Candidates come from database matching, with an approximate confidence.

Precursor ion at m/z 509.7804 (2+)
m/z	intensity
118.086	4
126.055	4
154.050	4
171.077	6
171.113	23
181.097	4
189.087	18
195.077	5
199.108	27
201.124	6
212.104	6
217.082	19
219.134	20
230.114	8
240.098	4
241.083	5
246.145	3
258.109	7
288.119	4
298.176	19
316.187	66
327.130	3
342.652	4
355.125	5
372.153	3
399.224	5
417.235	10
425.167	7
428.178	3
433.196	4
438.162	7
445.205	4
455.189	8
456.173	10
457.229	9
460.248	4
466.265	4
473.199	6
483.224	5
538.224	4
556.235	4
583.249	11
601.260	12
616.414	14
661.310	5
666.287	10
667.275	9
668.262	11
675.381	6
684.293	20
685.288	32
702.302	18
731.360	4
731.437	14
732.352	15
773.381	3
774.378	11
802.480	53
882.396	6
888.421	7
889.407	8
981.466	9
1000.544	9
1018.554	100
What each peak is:
y1	118.086
y5	616.414
y6	731.437
y7	802.480
y8 2+	466.265
b2	217.082
b3	288.119
b7	773.381
a2	189.087
parent	1018.554
Candidate: SEADTLRKV [very high]
Mods: none
Theoretical neutral mass: 1017.5455 Da
Share of listed intensity explained: 31%
Backbone bonds with an ion: 6 of 8
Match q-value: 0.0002
From protein: Triggering receptor expressed on myeloid cells 2 (TREM2, Q9NZC2)
Organism: Homo sapiens
Measured neutral mass: 1017.546 Da
Probably co-isolated: QENTQTPTV/2 at m/z 509.25, with y2 219.134, b2 258.109, y3 316.187, b3 372.153, y4 417.235, b4 473.199, b5 601.260, b6 702.302

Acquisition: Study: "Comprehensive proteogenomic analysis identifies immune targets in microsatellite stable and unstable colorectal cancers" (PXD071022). Biological source: Homo sapiens. A protease was not used on the sample before the peptides were measured. Note that the instrument was Orbitrap Ascend.